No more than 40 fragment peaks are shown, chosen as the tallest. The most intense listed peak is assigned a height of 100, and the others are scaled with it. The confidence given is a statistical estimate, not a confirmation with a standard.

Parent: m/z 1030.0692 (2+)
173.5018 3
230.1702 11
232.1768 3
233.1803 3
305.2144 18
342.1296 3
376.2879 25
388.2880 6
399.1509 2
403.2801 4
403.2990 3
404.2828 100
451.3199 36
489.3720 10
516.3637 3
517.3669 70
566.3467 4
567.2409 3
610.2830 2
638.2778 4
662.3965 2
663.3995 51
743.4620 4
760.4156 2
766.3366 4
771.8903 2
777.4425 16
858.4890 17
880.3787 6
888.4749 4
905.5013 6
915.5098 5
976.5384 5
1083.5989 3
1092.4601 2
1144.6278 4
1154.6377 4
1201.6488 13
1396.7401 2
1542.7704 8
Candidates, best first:
- [TMTpro]-VIPEDGPAAQNPDK[TMTpro] (prob. 0.99)
Molecular formula: C78[13C]14H149N19[15N]4O29; Precursor error: -0.2 ppm; Explained intensity: 88%; Bond coverage: 11 of 13; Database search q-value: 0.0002; Residues whose order the peaks leave open: P3-E4, P7-A8
Fragment assignments: 451.3199 -> y1; 566.3467 -> y2; 663.3995 -> y3; 777.4425 -> y4; 905.5013 -> y5; 976.5384 -> y6; 1144.6278 -> y8; 1201.6488 -> y9; 1542.7704 -> y12; 771.8903 -> y12^2+; 404.2828 -> b1; 517.3669 -> b2; 743.4620 -> b4; 858.4890 -> b5; 915.5098 -> b6; 1083.5989 -> b8; 1154.6377 -> b9; 1396.7401 -> b11; 760.4156 -> y4-17; 888.4749 -> y5-17; 376.2879 -> a1; 489.3720 -> a2; 342.1296 -> int. PED; 399.1509 -> int. PEDG; 567.2409 -> int. PEDGPA; 305.2144 -> whole tag

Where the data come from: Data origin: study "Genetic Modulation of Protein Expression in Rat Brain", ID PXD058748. Species sampled: Rattus norvegicus. Sample details: material: whole brain. The peptides result from digestion with trypsin. Fragmentation by HCD; spectra measured on Orbitrap Fusion.